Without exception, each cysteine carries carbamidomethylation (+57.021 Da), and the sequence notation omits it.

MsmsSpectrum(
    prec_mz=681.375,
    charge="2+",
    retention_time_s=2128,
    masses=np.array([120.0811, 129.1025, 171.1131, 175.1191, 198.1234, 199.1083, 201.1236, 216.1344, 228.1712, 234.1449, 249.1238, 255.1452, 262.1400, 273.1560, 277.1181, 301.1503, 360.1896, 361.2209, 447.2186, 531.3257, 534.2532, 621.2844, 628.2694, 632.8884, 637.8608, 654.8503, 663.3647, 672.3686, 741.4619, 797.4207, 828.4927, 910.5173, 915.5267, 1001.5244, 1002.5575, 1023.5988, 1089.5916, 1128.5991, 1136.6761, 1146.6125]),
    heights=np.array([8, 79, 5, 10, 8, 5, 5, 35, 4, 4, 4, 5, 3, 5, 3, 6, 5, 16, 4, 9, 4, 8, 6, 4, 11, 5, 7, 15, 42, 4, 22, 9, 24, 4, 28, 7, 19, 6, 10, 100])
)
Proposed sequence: SKGSSSSPLGISVR
Assignment confidence: 0.99
Alternative assignments: nothing close
Molecular formula: C56H100N18O21
Calculated monoisotopic mass: 1360.7310 Da
Share of listed intensity explained: 71%
Cleavages seen: 10 of 13
From protein: Cerebellin-4 (CBLN4, Q9NTU7)
Precursor neutral mass: 1360.735 Da
Order taken from the database: P8-L9, G10-I11, S12-V13
Assigned peaks: {"int LG": 171.1131, "y_1": 175.1191, "b_2-H2O": 198.1234, "b_2-NH3": 199.1083, "int IS": 201.1236, "b_2": 216.1344, "b_3-H2O": 255.1452, "b_3": 273.1560, "b_4": 360.1896, "y_3": 361.2209, "b_5": 447.2186, "y_5": 531.3257, "b_6": 534.2532, "b_7": 621.2844, "y_13++": 637.8608, "prec-H2O++": 672.3686, "y_7": 741.4619, "y_8": 828.4927, "y_9": 915.5267, "b_11": 1001.5244, "y_10": 1002.5575, "y_11": 1089.5916, "y_12-H2O": 1128.5991, "y_12": 1146.6125}

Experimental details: The sample analysed here came from Homo sapiens. The peptide ions were fragmented by HCD.